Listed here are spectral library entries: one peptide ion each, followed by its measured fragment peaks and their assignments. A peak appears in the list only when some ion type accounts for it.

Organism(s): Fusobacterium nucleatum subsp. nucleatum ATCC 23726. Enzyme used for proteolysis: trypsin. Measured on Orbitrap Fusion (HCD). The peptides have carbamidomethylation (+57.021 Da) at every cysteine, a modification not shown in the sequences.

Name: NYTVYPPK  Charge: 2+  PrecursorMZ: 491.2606
129.103	71 y1-H2O
130.087	34 y1-NH3
136.076	55 immonium Y
147.113	82 y1
226.156	6 y2-H2O
244.166	30 y2
250.119	39 a2
261.088	6 b2-NH3
278.114	7 b2
323.209	6 y3-H2O
341.219	100 y3
361.152	6 b3-H2O
504.283	16 y4
704.399	10 y6
Match confidence: 90%